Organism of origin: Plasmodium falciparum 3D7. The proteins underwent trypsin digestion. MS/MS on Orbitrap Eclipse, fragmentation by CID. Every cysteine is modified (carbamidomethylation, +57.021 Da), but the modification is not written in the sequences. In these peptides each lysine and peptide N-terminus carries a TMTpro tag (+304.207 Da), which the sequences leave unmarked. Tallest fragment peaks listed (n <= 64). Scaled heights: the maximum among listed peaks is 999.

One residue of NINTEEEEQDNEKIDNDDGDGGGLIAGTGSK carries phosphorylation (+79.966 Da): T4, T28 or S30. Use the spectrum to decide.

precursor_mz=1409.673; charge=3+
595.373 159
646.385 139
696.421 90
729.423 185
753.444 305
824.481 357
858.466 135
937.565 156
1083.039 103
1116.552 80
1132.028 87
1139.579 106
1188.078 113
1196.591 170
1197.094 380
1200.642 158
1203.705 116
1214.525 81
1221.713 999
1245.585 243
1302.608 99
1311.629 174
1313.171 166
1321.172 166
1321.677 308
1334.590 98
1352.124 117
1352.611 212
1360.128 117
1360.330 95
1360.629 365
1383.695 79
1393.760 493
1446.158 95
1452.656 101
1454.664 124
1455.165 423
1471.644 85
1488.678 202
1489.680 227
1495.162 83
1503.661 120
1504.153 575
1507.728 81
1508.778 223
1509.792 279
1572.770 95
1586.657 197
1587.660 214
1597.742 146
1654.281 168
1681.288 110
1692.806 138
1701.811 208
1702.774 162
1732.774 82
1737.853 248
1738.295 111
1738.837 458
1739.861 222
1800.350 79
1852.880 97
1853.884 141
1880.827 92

The modification resides on T4; written in full, NINT[Phospho]EEEEQDNEKIDNDDGDGGGLIAGTGSK. The ions y6 at 824.481, y11 at 1221.713 and y13 at 1393.760 fit T4 and not T28. The site that agrees with y6 at 824.481, y11 at 1221.713 and y13 at 1393.760 is T4 and not S30.

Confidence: firm
Marked peaks: {"595.37": "y3", "696.42": "y4", "753.44": "y5", "824.48": "y6", "937.57": "y7", "1221.71": "y11", "1393.76": "y13", "1508.78": "y14", "1737.85": "y16", "1852.88": "y17", "1321.17": "y21 2+", "646.39": "b3", "1214.53": "b7", "1471.64": "b9", "1586.66": "b10", "1188.08": "b14 2+", "1245.59": "b15 2+", "1302.61": "b16 2+", "1360.13": "b17 2+", "1446.16": "b19 2+", "1503.66": "b20 2+", "1203.71": "y11-H2O", "729.42": "b4-H3PO4", "858.47": "b5-H3PO4", "1116.55": "b7-H3PO4", "1488.68": "b10-H3PO4", "1196.59": "b15-H3PO4 2+", "1454.66": "b20-H3PO4 2+", "1495.16": "b20-NH3 2+", "1197.09": "b15-H3PO4 2+ iso1", "1321.68": "y21 2+ iso1", "1360.63": "b17 2+ iso1", "1489.68": "b10-H3PO4 iso1", "1509.79": "y14 iso1", "1587.66": "b10 iso1", "1853.88": "y17 iso1"}